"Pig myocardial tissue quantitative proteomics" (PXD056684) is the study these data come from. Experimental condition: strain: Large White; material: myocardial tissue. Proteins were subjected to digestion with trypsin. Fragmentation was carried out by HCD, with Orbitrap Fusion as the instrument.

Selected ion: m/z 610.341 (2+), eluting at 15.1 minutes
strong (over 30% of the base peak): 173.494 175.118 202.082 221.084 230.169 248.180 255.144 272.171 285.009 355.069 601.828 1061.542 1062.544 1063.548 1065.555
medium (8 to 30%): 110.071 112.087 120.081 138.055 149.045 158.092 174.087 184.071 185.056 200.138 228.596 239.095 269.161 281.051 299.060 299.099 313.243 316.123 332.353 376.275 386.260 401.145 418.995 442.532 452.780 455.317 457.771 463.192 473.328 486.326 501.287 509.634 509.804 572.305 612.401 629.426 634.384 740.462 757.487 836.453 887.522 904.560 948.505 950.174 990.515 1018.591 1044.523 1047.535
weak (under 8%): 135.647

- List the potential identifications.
  SNNFQK[+229.1629]PR
Probability correct: 99%
Next best: -

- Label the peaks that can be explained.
  * 112.087 = imm(R-NH3)
* 120.081 = imm(F)
* 158.092 = y1-NH3
* 174.087 = a2
* 175.118 = y1
* 184.071 = b2-H2O
* 185.056 = b2-NH3
* 202.082 = b2
* 230.169 = intact tag
* 255.144 = y2-NH3
* 272.171 = y2
* 299.099 = b3-NH3
* 316.123 = b3
* 452.780 = y5^2
* 463.192 = b4
* 501.287 = y6-NH3^2
* 509.804 = y6^2
* 601.828 = prec-NH3^2
* 612.401 = y3-NH3
* 629.426 = y3
* 740.462 = y4-NH3
* 757.487 = y4
* 887.522 = y5-NH3
* 904.560 = y5
* 948.505 = b6
* 1018.591 = y6

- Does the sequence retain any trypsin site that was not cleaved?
  Count: 0.